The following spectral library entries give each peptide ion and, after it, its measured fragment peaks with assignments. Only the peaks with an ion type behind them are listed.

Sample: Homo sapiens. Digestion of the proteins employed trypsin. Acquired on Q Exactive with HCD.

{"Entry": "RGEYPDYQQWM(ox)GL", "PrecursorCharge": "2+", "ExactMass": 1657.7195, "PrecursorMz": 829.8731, "Mz": [136.076, 159.092, 189.123, 205.064, 213.087, 257.125, 272.160, 318.147, 334.122, 336.158, 343.172, 441.198, 478.240, 504.210, 505.216, 506.236, 522.237, 569.252, 603.286, 653.776, 662.293, 701.288, 718.315, 735.806, 797.869, 881.376, 981.440, 1009.437, 1109.500, 1120.469, 1137.495, 1153.491, 1295.577, 1323.577], "height": [28, 100, 10, 17, 7, 9, 20, 9, 19, 47, 32, 8, 24, 4, 19, 85, 15, 14, 8, 6, 20, 6, 84, 12, 19, 50, 13, 38, 20, 7, 78, 17, 22, 29], "label": ["immonium Y", "immonium W", "y2", "internal M(ox)G", "internal PD", "internal QQ", "y3-CH4SO", "y3-H2O", "internal WM(ox)", "y3", "b3", "b7^2", "a4", "internal PDYQ", "b8^2", "b4", "y4", "b9^2", "b5", "b10-NH3^2", "b10^2", "b6-NH3", "b6", "b11^2", "precursor-CH4SO^2", "b7", "a8", "b8", "a9", "b9-NH3", "b9", "y9", "a10", "b10"]}
Confidence: 99%

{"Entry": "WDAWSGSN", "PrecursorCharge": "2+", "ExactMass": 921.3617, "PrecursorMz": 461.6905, "Mz": [133.061, 159.091, 202.083, 203.066, 220.093, 232.093, 259.104, 274.119, 302.113, 346.135, 373.150], "height": [100, 70, 15, 21, 21, 6, 12, 10, 25, 9, 25], "label": ["y1", "immonium W", "y2-H2O", "y2-NH3", "y2", "internal SGS", "y3-H2O", "a2", "b2", "y4-H2O", "b3"]}
Confidence: 95%